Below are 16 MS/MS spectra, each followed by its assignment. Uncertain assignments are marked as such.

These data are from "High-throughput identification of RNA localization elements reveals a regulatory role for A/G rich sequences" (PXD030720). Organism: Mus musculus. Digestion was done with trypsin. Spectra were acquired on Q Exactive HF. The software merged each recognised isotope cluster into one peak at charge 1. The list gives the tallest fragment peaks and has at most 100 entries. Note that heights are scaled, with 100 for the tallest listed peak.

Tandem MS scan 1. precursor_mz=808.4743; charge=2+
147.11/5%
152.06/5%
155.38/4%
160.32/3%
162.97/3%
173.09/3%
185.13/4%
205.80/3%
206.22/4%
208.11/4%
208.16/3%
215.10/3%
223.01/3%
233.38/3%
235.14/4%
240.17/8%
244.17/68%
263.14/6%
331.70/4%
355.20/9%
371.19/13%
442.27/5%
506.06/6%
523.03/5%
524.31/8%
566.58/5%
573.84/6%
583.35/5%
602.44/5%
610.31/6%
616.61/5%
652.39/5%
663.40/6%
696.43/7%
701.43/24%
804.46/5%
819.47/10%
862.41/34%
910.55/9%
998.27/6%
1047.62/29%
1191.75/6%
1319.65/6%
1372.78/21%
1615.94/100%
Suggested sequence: VDVGVVHLTPLIEPK
Confidence: 99%
Lower-ranked matches: -
Fragment ions: p 1615.94, y2 244.17, y9 1047.62, y13(2+) 701.43, b13 1372.78, b4 371.19, b8 819.47, y3-18 355.20, y8 910.55, y9(2+) 524.31, y6 696.43, y10(2+) 573.84, y1 147.11, b2 215.10

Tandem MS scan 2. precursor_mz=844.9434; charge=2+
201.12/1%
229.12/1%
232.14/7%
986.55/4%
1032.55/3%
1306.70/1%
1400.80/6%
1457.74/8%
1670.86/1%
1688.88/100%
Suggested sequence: (+42.01)-MDVLRPQIVTFDGR
Confidence: 60%
Lower-ranked matches: anything else (40%)
Fragment ions: p 1688.88, b12 1457.74, y2 232.14, y12 1400.80, y9 1032.55

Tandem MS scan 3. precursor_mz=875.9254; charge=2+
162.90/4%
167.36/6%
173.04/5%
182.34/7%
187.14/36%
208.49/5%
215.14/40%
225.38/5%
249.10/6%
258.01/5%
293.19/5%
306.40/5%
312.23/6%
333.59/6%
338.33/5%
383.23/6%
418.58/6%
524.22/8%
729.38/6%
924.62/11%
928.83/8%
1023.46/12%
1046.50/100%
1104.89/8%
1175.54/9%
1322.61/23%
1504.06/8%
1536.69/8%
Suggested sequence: TIVDFEPNETTDLEK
Confidence: 90%
Lower-ranked matches: -
Fragment ions: y9 1046.50, b2 215.14, a2 187.14, y11 1322.61, y10 1175.54, y13 1536.69

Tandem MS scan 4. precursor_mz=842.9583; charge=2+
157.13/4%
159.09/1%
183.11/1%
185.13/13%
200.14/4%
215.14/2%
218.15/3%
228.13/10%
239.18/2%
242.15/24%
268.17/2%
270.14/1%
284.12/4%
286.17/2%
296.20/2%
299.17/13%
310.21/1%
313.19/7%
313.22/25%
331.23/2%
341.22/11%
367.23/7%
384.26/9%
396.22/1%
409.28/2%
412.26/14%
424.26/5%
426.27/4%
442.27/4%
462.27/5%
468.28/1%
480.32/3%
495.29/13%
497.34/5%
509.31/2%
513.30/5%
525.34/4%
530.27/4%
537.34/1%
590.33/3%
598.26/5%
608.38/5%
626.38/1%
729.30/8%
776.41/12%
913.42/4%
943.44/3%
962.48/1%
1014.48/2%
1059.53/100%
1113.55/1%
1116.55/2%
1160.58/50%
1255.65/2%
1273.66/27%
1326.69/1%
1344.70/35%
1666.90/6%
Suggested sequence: LAGVALTPADWQMIAK
Confidence: 99%
Lower-ranked matches: -
Fragment ions: y9 1059.53, y10 1160.58, y12 1344.70, y11 1273.66, y3-18 313.22, b3 242.15, b5 412.26, AGVA internal 299.17, b2 185.13, y6 776.41, b4 341.22, AGV internal 228.13, a5 384.26, PADWQM internal 729.30, a6 497.34, b7-18 608.38, y4 462.27, PADWQ internal 598.26, a2 157.13, y9(2+) 530.27, PAD internal 284.12, y2-18 200.14, b6 525.34, y5 590.33, y2 218.15, y3 331.23, ALT internal 286.17, LT internal 215.14, y11-18 1255.65, ALT-18 internal 268.17, y8 962.48, y12-18 1326.69, b7 626.38, W immonium 159.09, TPA internal 270.14

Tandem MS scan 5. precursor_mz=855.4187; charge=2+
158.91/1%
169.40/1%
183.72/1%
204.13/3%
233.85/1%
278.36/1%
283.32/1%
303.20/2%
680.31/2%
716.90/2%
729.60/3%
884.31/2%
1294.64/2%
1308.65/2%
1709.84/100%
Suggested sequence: KEGTGSTATSSGSAGGAVGK
Confidence: 60%
Lower-ranked matches: anything else (40%)
Fragment ions: p 1709.84, y2 204.13, y16 1294.64, y3 303.20

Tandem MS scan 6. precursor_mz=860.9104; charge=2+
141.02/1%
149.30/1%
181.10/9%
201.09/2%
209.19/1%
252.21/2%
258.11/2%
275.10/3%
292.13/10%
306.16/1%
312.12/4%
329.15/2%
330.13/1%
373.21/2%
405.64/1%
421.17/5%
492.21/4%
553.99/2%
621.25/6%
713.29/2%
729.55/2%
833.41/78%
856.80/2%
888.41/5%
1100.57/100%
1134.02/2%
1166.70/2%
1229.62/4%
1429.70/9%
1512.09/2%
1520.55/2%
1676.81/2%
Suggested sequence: YQEAEPGIPGSTTSQR
Confidence: 90%
Lower-ranked matches: -
Fragment ions: y11 1100.57, y8 833.41, b2 292.13, y14 1429.70, b5 621.25, b8 888.41, b3 421.17, b4 492.21, EAE-18 internal 312.12, y12 1229.62, b2-17 275.10, EA internal 201.09, QEA internal 329.15, QE internal 258.11, EAE internal 330.13

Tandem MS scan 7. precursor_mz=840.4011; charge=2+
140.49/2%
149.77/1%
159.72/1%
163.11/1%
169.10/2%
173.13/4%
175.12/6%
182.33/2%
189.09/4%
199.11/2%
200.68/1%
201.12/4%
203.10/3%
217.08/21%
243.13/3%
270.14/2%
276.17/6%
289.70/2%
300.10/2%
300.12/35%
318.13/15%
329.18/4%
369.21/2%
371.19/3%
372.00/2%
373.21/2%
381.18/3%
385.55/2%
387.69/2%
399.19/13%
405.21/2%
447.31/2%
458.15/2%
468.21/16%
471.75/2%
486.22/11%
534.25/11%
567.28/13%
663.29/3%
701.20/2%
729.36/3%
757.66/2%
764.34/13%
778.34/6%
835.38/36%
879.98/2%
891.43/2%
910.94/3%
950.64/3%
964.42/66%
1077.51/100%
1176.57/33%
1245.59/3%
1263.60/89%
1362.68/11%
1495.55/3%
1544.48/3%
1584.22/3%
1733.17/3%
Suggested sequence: SETVSVLEATEEETR
Confidence: 99%
Lower-ranked matches: -
Fragment ions: y9 1077.51, y11 1263.60, y8 964.42, y7 835.38, b3-18 300.12, y10 1176.57, b2 217.08, b3 318.13, y6 764.34, b4-18 399.19, y4 534.25, b5-18 486.22, y12 1362.68, y1 175.12, y2 276.17, TV-28 internal 173.13, TV internal 201.12, a2 189.09, LE internal 243.13, y5 663.29, y11-18 1245.59, y3 405.21

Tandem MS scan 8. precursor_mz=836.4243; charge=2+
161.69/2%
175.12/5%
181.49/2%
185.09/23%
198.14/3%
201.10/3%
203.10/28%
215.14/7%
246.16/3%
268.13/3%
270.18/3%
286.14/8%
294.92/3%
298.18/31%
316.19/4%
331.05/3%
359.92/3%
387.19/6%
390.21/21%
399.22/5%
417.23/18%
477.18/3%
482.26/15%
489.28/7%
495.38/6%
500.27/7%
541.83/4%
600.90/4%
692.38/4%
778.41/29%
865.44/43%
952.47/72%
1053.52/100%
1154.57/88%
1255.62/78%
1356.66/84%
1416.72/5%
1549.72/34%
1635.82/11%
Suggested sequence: TTITTTTSSSTTVGSAR
Confidence: 99%
Lower-ranked matches: -
Fragment ions: y11 1053.52, y12 1154.57, y14 1356.66, y13 1255.62, y10 952.47, y9 865.44, b3-18 298.18, y8 778.41, b2 203.10, b2-18 185.09, y4 390.21, b4 417.23, TI internal 215.14, y5 489.28, b5-18 500.27, b4-18 399.22, y1 175.12, b3 316.19, y2 246.16

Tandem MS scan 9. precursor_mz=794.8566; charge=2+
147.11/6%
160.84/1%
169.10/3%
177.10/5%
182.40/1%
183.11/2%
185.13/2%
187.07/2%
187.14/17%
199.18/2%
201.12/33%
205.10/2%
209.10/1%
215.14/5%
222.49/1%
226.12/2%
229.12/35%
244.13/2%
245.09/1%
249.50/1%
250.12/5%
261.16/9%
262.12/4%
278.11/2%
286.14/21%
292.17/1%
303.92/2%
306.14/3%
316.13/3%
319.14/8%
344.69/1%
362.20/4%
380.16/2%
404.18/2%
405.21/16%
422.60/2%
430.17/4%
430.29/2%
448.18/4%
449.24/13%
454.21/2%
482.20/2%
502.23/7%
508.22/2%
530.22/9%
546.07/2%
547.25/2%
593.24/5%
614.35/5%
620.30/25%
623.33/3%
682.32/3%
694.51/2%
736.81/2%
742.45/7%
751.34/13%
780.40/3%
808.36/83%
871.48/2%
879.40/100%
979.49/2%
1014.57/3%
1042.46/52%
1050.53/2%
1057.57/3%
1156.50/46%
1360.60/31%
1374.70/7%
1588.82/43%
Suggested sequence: VEGFNYAGMGNSTNK
Confidence: 99%
Lower-ranked matches: -
Fragment ions: y9 879.40, y8 808.36, y10 1042.46, y11 1156.50, b2 229.12, a2 201.12, y13 1360.60, y6 620.30, b3 286.14, y7 751.34, y4 449.24, y2 261.16, b5-17 530.22, GFN internal 319.14, y1 147.11, GF-28 internal 177.10, NY-28 internal 250.12, y3 362.20, EGFN internal 448.18, FN internal 262.12, y2-17 244.13, EG internal 187.07, y14-17(2+) 736.81, GF internal 205.10, b5 547.25, NY internal 278.11, GFNY internal 482.20

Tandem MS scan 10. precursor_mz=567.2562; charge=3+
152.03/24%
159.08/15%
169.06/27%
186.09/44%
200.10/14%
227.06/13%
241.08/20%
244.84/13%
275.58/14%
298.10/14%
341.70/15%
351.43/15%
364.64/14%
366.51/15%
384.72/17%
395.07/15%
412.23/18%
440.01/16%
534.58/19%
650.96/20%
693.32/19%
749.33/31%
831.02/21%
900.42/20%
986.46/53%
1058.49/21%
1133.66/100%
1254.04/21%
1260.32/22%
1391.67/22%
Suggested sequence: GQEEAQASATEADHQK
Confidence: 90%
Lower-ranked matches: -
Fragment ions: y9 986.46, b2 186.09, y14-17(2+) 749.33, b2-17 169.06, y13(2+) 693.32, y3 412.23, b3-17 298.10

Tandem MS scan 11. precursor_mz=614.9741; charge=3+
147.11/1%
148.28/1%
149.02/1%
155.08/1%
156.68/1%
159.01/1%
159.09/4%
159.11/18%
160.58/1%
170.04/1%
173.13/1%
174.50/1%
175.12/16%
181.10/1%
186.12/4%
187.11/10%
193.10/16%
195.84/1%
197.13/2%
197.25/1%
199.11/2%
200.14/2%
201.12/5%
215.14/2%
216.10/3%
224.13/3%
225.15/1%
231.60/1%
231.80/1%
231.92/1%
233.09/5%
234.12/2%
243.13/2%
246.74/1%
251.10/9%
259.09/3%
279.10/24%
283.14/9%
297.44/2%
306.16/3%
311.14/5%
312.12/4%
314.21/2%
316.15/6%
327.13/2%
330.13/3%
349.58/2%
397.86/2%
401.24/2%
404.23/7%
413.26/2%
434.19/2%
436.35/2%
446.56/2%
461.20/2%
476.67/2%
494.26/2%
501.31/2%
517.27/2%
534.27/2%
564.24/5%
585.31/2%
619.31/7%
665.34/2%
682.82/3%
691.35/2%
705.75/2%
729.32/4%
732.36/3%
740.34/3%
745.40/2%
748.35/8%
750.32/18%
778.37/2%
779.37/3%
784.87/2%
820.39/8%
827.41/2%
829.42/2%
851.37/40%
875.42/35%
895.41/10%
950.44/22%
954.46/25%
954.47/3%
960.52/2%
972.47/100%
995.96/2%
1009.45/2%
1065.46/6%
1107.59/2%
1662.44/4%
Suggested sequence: SVELEEALPPTSADGTAR
Confidence: 90%
Lower-ranked matches: -
Fragment ions: y10 972.47, y9 875.42, y10-18 954.46, a2 159.11, y1 175.12, b2 187.11, y16-17(2+) 820.39, y4 404.23, b3 316.15, EEA-18 internal 312.12, b7-18 740.34, EEA internal 330.13, EE internal 259.09, EL-28 internal 215.14, y8 778.37, PT internal 199.11, EL internal 243.13, PT-18 internal 181.10

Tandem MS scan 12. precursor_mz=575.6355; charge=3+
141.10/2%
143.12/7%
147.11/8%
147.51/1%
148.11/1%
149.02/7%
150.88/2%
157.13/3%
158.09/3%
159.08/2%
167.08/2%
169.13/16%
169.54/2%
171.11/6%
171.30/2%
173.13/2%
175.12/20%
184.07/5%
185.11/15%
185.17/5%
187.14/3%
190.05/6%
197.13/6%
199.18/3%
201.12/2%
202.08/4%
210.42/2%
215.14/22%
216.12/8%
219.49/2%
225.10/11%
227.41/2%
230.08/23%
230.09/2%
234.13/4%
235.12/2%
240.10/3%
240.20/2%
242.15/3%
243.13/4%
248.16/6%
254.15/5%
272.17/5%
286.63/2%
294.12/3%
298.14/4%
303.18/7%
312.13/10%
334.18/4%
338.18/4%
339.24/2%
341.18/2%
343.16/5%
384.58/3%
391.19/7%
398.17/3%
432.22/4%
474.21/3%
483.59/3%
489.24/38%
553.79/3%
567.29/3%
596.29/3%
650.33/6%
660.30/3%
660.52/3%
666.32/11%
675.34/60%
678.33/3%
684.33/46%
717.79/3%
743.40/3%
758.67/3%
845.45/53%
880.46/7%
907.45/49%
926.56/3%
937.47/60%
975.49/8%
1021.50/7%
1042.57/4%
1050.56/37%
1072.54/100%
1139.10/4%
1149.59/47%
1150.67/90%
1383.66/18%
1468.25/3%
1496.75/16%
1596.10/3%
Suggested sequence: KPDGQSAPVGLVSGEQR
Confidence: 99%
Lower-ranked matches: -
Fragment ions: y6 675.34, b10 937.47, y8 845.45, b7 684.33, y4 489.24, b11 1050.56, y1 175.12, b7-18 666.32, b9 880.46, b8(2+) 391.19, y2 303.18, PVG internal 254.15, y3 432.22, y6(2+) 338.18, b6-18(2+) 298.14, y1-17 158.09, PDGQ internal 398.17, b3 341.18

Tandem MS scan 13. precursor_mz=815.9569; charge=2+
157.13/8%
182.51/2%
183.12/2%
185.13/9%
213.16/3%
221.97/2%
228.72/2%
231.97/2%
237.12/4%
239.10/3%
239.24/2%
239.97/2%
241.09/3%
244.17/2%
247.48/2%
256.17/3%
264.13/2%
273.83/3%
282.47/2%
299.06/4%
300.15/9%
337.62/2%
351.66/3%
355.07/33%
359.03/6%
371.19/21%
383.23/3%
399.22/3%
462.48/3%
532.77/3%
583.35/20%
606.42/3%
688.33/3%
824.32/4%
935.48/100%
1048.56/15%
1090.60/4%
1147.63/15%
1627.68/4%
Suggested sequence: ALADIVIPQEYGITK
Confidence: 90%
Lower-ranked matches: -
Fragment ions: y8 935.48, b4 371.19, b6 583.35, y10 1147.63, y9 1048.56, b2 185.13, LAD internal 300.15, a2 157.13, ADIV internal 399.22, PQEYGI internal 688.33, b3 256.17, IV internal 213.16

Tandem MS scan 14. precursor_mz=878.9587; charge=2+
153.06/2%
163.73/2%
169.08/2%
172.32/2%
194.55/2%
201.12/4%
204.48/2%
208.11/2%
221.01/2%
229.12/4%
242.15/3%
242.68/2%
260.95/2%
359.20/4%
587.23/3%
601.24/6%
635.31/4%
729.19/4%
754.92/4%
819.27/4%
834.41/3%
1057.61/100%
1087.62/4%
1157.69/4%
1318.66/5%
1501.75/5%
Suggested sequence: AALDDDVPVLLFESPR
Confidence: 90%
Lower-ranked matches: -
Fragment ions: y9 1057.61, b6 601.24, y13 1501.75, y5 635.31, y3 359.20, LD-28 internal 201.12, LD internal 229.12

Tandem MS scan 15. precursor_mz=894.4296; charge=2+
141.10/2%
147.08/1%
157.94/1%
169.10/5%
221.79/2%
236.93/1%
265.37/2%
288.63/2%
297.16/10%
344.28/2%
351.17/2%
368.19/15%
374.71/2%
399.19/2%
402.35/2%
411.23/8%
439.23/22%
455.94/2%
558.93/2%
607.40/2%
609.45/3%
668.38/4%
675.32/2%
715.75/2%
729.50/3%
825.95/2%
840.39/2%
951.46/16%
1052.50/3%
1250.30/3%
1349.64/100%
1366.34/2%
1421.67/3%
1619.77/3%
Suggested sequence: APAQAPEATPTYETGQR
Confidence: 90%
Lower-ranked matches: -
Fragment ions: y12 1349.64, b5 439.23, y8 951.46, b4 368.19, PAQ internal 297.16, a5 411.23, b2 169.10, y9 1052.50, y15 1619.77, y12(2+) 675.32, a2 141.10, PEAT internal 399.19, b4-17 351.17

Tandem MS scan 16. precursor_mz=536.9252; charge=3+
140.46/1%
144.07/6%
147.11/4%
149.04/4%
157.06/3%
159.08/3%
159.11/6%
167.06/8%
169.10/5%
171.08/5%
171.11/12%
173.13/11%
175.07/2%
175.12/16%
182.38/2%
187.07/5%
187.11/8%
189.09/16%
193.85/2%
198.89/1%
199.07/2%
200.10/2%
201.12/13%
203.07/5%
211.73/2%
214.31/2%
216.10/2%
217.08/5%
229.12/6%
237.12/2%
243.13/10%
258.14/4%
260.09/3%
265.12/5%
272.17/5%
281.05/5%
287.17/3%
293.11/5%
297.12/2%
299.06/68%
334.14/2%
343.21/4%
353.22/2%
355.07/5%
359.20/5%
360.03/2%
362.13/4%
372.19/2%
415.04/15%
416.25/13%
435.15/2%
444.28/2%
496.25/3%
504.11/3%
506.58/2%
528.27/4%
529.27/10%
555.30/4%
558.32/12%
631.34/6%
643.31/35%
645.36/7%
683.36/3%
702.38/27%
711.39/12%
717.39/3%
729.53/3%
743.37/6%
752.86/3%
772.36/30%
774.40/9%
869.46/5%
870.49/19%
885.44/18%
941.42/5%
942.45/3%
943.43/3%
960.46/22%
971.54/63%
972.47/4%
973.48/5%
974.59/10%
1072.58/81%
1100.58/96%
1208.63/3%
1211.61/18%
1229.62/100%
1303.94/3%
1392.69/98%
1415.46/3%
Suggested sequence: DTYEETGLQGRPSR
Confidence: 99%
Lower-ranked matches: -
Fragment ions: y11 1229.62, y12 1392.69, y10 1100.58, y9 971.54, y8 870.49, y11-18 1211.61, a2 189.09, y1 175.12, GL internal 171.11, TY internal 265.12, b2 217.08, y3 359.20, YE internal 293.11, b3-18 362.13, y5-17 555.30, y6-17 683.36, TG internal 159.08, TY-28 internal 237.12, b2-18 199.07